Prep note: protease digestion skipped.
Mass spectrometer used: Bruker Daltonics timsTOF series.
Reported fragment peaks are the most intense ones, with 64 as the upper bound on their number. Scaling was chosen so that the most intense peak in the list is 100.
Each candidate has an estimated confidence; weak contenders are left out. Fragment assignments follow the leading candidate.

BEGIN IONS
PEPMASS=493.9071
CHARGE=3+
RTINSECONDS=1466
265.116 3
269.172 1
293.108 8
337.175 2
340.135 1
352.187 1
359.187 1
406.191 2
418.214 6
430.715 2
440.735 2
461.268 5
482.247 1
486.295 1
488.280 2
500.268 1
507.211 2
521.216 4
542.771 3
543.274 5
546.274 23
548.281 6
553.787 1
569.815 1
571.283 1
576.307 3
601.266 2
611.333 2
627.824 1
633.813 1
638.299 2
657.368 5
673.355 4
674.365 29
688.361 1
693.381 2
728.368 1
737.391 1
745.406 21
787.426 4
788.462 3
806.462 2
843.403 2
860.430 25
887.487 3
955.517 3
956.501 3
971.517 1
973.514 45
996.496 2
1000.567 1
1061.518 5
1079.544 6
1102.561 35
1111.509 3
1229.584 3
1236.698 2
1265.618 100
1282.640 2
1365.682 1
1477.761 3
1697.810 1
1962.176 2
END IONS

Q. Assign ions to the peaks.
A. 418.214 y3 +GRW, 546.274 y4 +Q, 674.365 y5 +K, 745.406 y6 +A, 860.430 y7 +D, 430.715 y7++, 973.514 y8 +L, 1102.561 y9 +E, 1265.618 y10 +Y, 507.211 b4, 638.299 b11++, 728.368 y6-NH3, 843.403 y7-NH3, 955.517 y8-H2O, 956.501 y8-NH3, 542.771 y9-H2O++, 543.274 y9-NH3++, 265.116 YE-CO internal, 293.108 YE internal, 406.191 YEL internal, 521.216 YELD internal

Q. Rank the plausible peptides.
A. DVYELDAKQGRW
Chance of being right: 99%

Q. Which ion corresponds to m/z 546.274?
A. The annotation at m/z 546.274 is y4, which stands for the last 4 residues (QGRW), charge 1+.